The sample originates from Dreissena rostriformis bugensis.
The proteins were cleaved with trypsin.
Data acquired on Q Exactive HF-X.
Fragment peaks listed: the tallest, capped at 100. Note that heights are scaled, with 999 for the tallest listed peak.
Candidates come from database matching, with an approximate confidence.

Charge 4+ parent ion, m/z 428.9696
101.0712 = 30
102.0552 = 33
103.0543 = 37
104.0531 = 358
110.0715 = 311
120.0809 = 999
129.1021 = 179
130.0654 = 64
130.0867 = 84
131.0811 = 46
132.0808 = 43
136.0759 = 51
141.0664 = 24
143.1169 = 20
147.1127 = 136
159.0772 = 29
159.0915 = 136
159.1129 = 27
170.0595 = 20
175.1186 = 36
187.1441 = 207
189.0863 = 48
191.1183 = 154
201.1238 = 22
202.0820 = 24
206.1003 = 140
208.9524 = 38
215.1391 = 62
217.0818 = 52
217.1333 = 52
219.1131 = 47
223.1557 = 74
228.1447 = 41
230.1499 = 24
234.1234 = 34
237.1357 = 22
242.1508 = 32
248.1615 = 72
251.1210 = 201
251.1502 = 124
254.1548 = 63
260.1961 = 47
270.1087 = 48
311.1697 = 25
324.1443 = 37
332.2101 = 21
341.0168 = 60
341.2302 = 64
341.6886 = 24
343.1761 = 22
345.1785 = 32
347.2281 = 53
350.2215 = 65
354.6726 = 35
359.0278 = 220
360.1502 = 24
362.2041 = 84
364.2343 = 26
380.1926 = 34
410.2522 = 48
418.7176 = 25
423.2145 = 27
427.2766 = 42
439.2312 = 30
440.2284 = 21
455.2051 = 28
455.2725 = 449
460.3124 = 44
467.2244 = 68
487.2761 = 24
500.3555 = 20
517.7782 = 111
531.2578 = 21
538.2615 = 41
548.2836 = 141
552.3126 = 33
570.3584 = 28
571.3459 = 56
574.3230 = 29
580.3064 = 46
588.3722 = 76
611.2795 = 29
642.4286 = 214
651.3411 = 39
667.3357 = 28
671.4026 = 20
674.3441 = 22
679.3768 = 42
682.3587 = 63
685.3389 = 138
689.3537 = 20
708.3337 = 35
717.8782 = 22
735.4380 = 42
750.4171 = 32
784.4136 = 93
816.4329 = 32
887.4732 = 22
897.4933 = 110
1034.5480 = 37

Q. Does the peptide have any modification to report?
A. Nope.

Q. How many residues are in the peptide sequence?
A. It contains 14 residues.

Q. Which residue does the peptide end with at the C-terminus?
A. The residue is lysine (K).

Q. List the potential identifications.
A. MFASELHLVHWNTK
Probability: 99%

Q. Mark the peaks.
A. 147.1127 is y1, 248.1615 is y2, 362.2041 is y3, 548.2836 is y4, 685.3389 is y5, 343.1761 is y5 2+, 784.4136 is y6, 897.4933 is y7, 1034.5480 is y8, 517.7782 is y8 2+, 574.3230 is y9 2+, 682.3587 is y11 2+, 717.8782 is y12 2+, 129.1021 is y1-H2O, 130.0867 is y1-NH3, 230.1499 is y2-H2O, 345.1785 is y3-NH3, 531.2578 is y4-NH3, 667.3357 is y5-H2O, 251.1210 is a2, 131.0811 is internal-AS-CO, 141.0664 is internal-AS-H2O, 159.0772 is internal-AS, 189.0863 is internal-SE-CO, 191.1183 is internal-FA-CO, 217.0818 is internal-SE, 219.1131 is internal-FA, 223.1557 is internal-LH-CO, 237.1357 is internal-VH, 251.1502 is internal-LH, 324.1443 is internal-HW, 350.2215 is internal-HLV, 364.2343 is internal-LHL, 380.1926 is internal-ELH, 423.2145 is internal-VHW, 467.2244 is internal-SELH, 487.2761 is internal-HLVH, 102.0552 is imm(E), 104.0531 is imm(M), 110.0715 is imm(H), 120.0809 is imm(F), 159.0915 is imm(W)

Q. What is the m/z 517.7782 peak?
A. m/z 517.7782: y8 2+, the last 8 residues (HLVHWNTK), charge 2+.

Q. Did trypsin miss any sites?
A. No missed cleavages.

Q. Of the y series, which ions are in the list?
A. y1, y2, y3, y4, y5, y6, y7, y8, y9, y11 and y12.